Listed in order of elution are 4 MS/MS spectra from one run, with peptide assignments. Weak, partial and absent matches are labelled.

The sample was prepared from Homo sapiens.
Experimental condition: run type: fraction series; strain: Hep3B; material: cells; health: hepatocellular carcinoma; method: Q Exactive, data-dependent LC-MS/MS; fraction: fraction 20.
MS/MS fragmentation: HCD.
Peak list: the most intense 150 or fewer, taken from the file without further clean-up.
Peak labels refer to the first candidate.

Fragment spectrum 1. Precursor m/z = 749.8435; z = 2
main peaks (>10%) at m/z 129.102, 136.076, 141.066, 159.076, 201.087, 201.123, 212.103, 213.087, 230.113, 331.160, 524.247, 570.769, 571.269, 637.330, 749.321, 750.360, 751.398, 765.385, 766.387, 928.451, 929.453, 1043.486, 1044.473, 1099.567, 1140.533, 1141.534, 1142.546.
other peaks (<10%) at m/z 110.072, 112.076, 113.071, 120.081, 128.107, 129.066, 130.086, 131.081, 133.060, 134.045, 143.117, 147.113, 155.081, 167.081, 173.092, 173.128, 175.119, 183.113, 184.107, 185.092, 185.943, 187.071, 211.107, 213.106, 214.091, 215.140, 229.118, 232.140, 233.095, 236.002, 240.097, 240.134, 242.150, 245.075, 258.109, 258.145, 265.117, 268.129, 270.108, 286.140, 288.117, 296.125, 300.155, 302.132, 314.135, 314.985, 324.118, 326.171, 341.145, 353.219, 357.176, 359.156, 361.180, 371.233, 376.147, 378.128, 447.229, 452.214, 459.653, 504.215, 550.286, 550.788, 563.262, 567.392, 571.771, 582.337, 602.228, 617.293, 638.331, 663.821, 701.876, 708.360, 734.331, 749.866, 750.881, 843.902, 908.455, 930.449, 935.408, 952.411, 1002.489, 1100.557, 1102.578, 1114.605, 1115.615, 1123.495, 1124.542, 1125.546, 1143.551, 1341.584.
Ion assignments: 1140.533 -> y10; 1141.534 -> y10 isotope; 212.103 -> b3-H2O; 928.451 -> y8; 765.385 -> y7; 570.769 -> y10 2+; 1142.546 -> y10 2nd isotope; 201.087 -> int. AE; 571.269 -> y10 2+ isotope; 1043.486 -> y9; 213.087 -> int. PD; 230.113 -> b3; 929.453 -> y8 isotope; 524.247 -> y4; 141.066 -> b2-H2O; 766.387 -> y7 isotope; 637.330 -> y5; 331.160 -> a4; 136.076 -> imm(Y); 159.076 -> b2; 232.140 -> y2; 341.145 -> b4-H2O; 175.119 -> y1; 359.156 -> b4; 708.360 -> y6; 185.092 -> int. PD-CO; 173.092 -> int. TA; 1143.551 -> y10 3rd isotope; 376.147 -> int. PDY; 213.106 -> b3-H2O isotope; 131.081 -> a2; 617.293 -> int. PDYGAL; 638.331 -> y5 isotope; 361.180 -> y3; 187.071 -> int. EG; 571.771 -> y10 2+ 2nd isotope; 930.449 -> y8 2nd isotope; 1123.495 -> y10-NH3; 129.066 -> int. GA; 155.081 -> int. TA-H2O; 302.132 -> int. TAE; 242.150 -> int. GAL; 214.091 -> int. PD isotope
Proposed peptide: GTAEPDYGALYEGR
Confidence: confident, 99%
Mods: none
Monoisotopic mass: 1497.6736 Da
Mass error: -0.8 ppm
Explained intensity: 58%

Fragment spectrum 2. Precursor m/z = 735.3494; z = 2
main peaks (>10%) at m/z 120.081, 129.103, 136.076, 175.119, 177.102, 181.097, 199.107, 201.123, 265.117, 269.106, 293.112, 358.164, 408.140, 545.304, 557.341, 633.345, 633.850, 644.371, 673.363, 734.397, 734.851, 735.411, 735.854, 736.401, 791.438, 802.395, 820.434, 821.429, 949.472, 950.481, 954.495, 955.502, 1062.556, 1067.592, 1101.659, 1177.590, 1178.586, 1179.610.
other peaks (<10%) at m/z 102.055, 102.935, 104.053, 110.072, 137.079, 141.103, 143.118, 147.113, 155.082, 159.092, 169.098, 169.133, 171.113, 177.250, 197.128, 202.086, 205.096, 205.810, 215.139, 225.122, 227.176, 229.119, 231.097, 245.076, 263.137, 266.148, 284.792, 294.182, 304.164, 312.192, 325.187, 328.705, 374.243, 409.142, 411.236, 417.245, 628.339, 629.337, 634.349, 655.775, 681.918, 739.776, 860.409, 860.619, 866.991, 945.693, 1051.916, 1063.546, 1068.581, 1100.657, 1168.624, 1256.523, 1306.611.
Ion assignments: 136.076 -> imm(Y); 1177.590 -> y9; 820.434 -> y6; 949.472 -> y7; 408.140 -> b3; 265.117 -> a2; 293.112 -> b2; 175.119 -> y1; 1178.586 -> y9 isotope; 120.081 -> imm(F); 950.481 -> y7 isotope; 1062.556 -> y8; 673.363 -> y5; 201.123 -> int. DL-CO; 545.304 -> y4; 358.164 -> int. EDL; 102.055 -> imm(E); 1306.611 -> y10; 245.076 -> int. ED; 409.142 -> b3 isotope; 304.164 -> y2; 417.245 -> y3; 137.079 -> imm(Y) isotope; 229.119 -> int. DL
Proposed peptide: YEDLEFQQLER
Confidence: confident, 99%
Mods: none
Monoisotopic mass: 1468.6834 Da
Mass error: +0.6 ppm
Explained intensity: 44%

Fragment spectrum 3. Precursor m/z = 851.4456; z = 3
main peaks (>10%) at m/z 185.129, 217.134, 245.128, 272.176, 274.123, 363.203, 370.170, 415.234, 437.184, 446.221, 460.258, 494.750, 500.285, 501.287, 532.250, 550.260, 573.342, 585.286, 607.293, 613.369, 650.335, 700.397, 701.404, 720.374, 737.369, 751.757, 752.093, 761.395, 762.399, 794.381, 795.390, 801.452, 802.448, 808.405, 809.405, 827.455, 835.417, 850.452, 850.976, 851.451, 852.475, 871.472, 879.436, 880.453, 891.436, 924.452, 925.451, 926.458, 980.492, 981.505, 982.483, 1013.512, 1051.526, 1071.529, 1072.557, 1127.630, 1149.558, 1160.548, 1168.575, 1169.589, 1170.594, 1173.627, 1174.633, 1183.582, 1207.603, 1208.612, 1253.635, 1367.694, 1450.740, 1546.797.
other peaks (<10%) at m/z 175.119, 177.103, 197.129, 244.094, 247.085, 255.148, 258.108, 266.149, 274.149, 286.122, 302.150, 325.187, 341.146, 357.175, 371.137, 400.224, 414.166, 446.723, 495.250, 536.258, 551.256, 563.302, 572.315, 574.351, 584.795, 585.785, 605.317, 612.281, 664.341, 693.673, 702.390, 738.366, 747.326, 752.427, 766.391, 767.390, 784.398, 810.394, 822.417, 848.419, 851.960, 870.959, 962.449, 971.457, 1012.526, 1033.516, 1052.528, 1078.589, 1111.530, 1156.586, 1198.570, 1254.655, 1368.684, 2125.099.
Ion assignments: 1168.575 -> y10; 761.395 -> y7; 794.381 -> b7-NH3; 245.128 -> y4-NH3 2+; 550.260 -> b5-NH3; 924.452 -> y8; 925.451 -> y8 isotope; 446.221 -> b8-NH3 2+; 437.184 -> b4-NH3; 795.390 -> b7-NH3 isotope; 494.750 -> b9-NH3 2+; 460.258 -> int. PPPPA; 1253.635 -> b12-NH3; 891.436 -> b8-NH3; 1071.529 -> y9; 762.399 -> y7 isotope; 573.342 -> int. PPPPAL; 1546.797 -> y14; 363.203 -> int. PPPA; 926.458 -> y8 2nd isotope; 272.176 -> y2; 870.959 -> y16 2+; 175.119 -> y1; 495.250 -> b9-NH3 2+ isotope; 536.258 -> y9 2+; 266.149 -> int. PPA; 822.417 -> y15 2+; 584.795 -> y10 2+; 255.148 -> y2-NH3; 446.723 -> b8-NH3 2+ isotope; 574.351 -> int. PPPPAL isotope; 664.341 -> b6
Proposed peptide: QSHTLPFPPPPALPFYPASAYPR picked at isotope +1
Confidence: likely, 80%
Lower-ranked matches: Q(+0.98)SHTLPFPPPPALPFYPASAYPR, unlikely, 5%
Deamidation and a 13C precursor both add about 1 Da.

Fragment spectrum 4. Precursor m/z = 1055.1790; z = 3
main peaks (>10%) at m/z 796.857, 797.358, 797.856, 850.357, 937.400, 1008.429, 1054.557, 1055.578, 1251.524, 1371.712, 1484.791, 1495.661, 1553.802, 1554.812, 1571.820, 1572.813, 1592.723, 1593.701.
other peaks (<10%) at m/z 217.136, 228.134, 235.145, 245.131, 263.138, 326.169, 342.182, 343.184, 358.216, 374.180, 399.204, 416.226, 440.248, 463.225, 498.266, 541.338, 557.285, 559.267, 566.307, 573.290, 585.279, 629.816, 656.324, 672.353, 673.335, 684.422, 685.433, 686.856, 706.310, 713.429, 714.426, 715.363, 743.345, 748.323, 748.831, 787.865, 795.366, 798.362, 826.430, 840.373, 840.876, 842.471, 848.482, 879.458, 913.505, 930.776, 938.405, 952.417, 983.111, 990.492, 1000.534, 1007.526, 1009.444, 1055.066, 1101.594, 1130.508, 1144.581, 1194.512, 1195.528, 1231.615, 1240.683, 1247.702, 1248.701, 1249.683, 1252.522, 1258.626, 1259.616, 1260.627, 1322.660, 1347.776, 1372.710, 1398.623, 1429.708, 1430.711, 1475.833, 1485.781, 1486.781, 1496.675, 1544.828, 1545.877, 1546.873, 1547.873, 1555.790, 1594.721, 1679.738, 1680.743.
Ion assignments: 796.857 -> y15 2+; 797.358 -> y15 2+ isotope; 1553.802 -> b13-H2O; 797.856 -> y15 2+ 2nd isotope; 1571.820 -> b13; 1554.812 -> b13-H2O isotope; 937.400 -> y9; 1495.661 -> y14; 1008.429 -> y10; 1592.723 -> y15; 1572.813 -> b13 isotope; 1484.791 -> b12; 1251.524 -> y12; 1371.712 -> b11; 850.357 -> y8; 1496.675 -> y14 isotope; 1679.738 -> y16; 463.225 -> y4; 1258.626 -> b10; 263.138 -> b2; 245.131 -> b2-H2O; 1194.512 -> y11; 938.405 -> y9 isotope; 1252.522 -> y12 isotope; 1372.710 -> b11 isotope; 235.145 -> a2; 1680.743 -> y16 isotope; 748.323 -> y14 2+; 879.458 -> b7; 358.216 -> b3-H2O; 399.204 -> int. PPFG; 585.279 -> int. PPFGW; 342.182 -> int. PPF; 748.831 -> y14 2+ isotope; 1144.581 -> b9; 1007.526 -> b8; 706.310 -> y6; 1398.623 -> y13; 798.362 -> y15 2+ 3rd isotope; 840.876 -> y16 2+ isotope; 840.373 -> y16 2+; 787.865 -> y15-H2O 2+; 629.816 -> b10 2+; 826.430 -> b14-NH3 2+; 559.267 -> int. PFGWA; 990.492 -> b8-NH3; 343.184 -> int. PPF isotope; 228.134 -> int. QV
Proposed peptide: VYLFEQVQHNLLSPPFGWASGSQDSNSR
Confidence: confident, 99%
Mods: none
Monoisotopic mass: 3162.5159 Da
Mass error: -0.2 ppm
Explained intensity: 69%